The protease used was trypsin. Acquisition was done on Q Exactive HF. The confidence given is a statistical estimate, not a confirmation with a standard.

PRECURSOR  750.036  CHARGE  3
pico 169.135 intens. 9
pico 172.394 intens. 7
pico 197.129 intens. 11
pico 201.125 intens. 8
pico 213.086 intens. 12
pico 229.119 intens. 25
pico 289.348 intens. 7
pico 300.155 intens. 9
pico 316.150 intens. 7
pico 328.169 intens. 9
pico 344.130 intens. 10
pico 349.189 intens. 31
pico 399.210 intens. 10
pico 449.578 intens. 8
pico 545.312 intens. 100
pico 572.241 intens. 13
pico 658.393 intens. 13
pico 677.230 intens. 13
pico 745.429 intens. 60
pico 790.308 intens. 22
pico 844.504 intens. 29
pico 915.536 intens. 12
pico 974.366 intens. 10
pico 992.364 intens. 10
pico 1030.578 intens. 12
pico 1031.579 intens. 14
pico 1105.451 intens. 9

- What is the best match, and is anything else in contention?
  MSDPDMIDSIIDAVSIPVMAK, 0.99

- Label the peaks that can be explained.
  349.19 → y3 +MAK
545.31 → y5 +PV
658.39 → y6 +I
745.43 → y7 +S
844.50 → y8 +V
915.54 → y9 +A
1030.58 → y10 +D
677.23 → b6
790.31 → b7 +I
992.36 → b9 +DS
1105.45 → b10 +I
201.13 → y2-NH3
974.37 → b9-H2O
169.14 → internal PV-CO
197.13 → internal PV
213.09 → internal DP
229.12 → internal ID
300.16 → internal IDA
316.15 → internal IDS
328.17 → internal PVM
344.13 → internal PDM
572.24 → internal PDMID
1031.58 → y10 iso1

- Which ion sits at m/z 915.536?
  m/z 915.536 = y9; the last 9 residues (AVSIPVMAK), charge 1+.